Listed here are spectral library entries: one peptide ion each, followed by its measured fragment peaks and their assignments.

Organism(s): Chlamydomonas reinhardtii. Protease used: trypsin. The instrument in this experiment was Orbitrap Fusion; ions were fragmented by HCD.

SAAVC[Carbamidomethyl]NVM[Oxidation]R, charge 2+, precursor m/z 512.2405
129.10 12
131.08 42 a(2)+
143.12 22
150.77 12
150.77 17
150.78 17
150.78 36
150.79 24
150.79 19
150.79 13
150.80 12
159.08 36 b(2)+
173.48 100
173.49 24
182.47 11
218.42 12
225.53 11
229.43 11
230.11 41 b(3)+
244.09 12
276.15 16
295.33 11
301.19 11
303.84 11
337.16 11
339.78 11
381.41 10
387.19 12
416.54 12
450.13 11
459.01 11
475.25 21
489.00 13
498.00 11
535.10 11
535.26 18 y(4)+
542.92 11
553.85 12
554.33 14
586.40 10
598.24 11
617.28 11
622.32 27
631.30 24 y(5)-CH4SO+
695.30 52 y(5)+
727.03 12
730.36 22 y(6)-CH4SO+
793.37 18
794.37 23 y(6)+
801.40 17 y(7)-CH4SO+
830.37 12
840.12 12
841.14 12
841.56 11
847.21 12
847.76 12
848.37 11 y(7)-NH3+
858.62 11
865.41 43 y(7)+
869.05 11
879.88 11
929.77 11
933.85 11
1015.77 11
Confidence: 95%